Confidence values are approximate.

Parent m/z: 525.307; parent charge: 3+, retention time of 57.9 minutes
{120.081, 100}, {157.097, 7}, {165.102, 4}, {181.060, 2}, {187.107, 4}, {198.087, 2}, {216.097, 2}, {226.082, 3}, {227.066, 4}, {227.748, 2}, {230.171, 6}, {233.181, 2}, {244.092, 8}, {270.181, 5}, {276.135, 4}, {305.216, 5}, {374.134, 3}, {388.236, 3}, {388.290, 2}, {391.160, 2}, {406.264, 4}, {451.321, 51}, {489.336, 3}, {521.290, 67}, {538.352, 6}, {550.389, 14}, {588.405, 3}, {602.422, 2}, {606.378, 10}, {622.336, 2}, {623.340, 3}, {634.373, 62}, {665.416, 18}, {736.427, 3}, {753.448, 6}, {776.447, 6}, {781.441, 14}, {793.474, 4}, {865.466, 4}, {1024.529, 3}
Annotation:
ion	m/z
imm(F)	120.081
internal QD-CO	216.097
internal QD	244.092
internal FQ	276.135
whole tag	305.216
y4-H2O++	388.236
internal FQD	391.160
b1	406.264
y1	451.321
b2	521.290
y2	550.389
a3	606.378
b3	634.373
y3	665.416
a4	753.448
y4-NH3	776.447
b4	781.441
y4	793.474
b6	1024.529
Matches:
  [TMTpro]-TDLFQDVK[TMTpro] [0.99]
Molecular formula: C59[13C]14H118N12[15N]4O21
Calculated mass: 1572.9009 Da
Share of listed intensity explained: 84%
Cleavages seen: 7 of 7
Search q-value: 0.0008
From protein: HSPB1-associated protein 1 (HSPBAP1, Q96EW2)
Neutral mass: 1572.899 Da

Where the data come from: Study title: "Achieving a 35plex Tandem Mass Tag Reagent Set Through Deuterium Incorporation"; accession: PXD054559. Species of origin: Homo sapiens. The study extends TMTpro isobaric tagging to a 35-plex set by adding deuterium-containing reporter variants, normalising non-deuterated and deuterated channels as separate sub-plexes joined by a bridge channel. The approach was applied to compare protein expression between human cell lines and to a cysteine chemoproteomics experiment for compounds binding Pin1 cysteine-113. Recorded for this sample: material: cells. enzyme=trypsin. Acquired with HCD fragmentation.